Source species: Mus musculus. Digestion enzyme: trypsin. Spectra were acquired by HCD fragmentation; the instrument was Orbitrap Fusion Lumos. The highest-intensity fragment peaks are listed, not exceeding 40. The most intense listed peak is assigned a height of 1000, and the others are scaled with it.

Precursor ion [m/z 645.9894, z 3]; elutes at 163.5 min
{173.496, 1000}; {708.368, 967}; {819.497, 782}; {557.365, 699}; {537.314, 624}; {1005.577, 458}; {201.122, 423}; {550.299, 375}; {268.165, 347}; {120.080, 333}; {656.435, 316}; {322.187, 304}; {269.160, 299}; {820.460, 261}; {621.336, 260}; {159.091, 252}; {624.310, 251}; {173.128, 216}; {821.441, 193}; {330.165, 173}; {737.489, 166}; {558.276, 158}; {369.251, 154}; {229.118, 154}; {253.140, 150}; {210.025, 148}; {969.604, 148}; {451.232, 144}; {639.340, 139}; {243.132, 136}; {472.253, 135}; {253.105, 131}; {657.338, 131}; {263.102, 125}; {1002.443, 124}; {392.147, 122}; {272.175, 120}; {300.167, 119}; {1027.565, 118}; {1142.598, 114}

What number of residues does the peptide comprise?
Residue count: 17.

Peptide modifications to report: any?
No, nothing to report.

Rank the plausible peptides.
SLEVEVLEDDVSAVEFR - confident, 99%

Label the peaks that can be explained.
{"120.080": "immonium F", "173.128": "a(2)", "201.122": "b(2)", "322.187": "y(2)", "330.165": "b(3)", "451.232": "y(3)", "550.299": "y(4)", "558.276": "b(5)", "621.336": "y(5)", "639.340": "b(6)-18", "657.338": "b(6)", "708.368": "y(6)"}
Likely also present: ATLWYVPLSLK, 2+, precursor 645.88. Ions: b(4) 472.253, y(5) 557.365, y(6) 656.435, y(7) 819.497, y(8) 1005.577